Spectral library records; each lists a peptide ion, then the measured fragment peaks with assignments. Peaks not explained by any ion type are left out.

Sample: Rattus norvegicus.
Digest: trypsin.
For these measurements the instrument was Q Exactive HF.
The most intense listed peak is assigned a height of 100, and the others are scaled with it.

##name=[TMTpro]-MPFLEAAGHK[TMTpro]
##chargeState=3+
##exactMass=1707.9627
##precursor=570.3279
#Peak m/z	height	ion
110.0712	45.3	imm(H)
120.0807	13.8	imm(F)
305.2143	24.6	tag ion
408.2593	10.1	a1
436.2546	75.0	b1
451.3198	74.3	y1
588.3784	54.0	y2
645.4002	49.4	y3
652.3810	16.4	a3
680.3757	100.0	b3
716.4376	25.4	y4
787.4742	22.4	y5
793.4598	45.6	b4
916.5168	8.9	y6
922.5025	31.7	b5
993.5383	12.7	b6
1121.5981	10.6	b8
1273.7223	17.2	y9
1708.9670	10.0	precursor
Match confidence: confident

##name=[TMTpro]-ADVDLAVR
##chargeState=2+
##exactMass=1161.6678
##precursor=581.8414
#Peak m/z	height	ion
158.0923	6.2	y1-NH3
175.1189	46.8	y1
274.1875	3.6	y2
305.2145	3.7	tag ion
328.1999	3.5	y3-NH3
330.1300	3.1	DVD internal
345.2244	5.7	y3
376.2515	5.1	b1
441.2824	3.2	y4-NH3
458.3084	91.4	y4
491.2784	16.4	b2
556.3085	3.2	y5-NH3
590.3468	7.2	b3
672.4037	50.0	y6
705.3738	67.7	b4
787.4304	7.3	y7
818.4576	16.4	b5
889.4945	21.3	b6
1162.6742	100.0	precursor
Match confidence: confident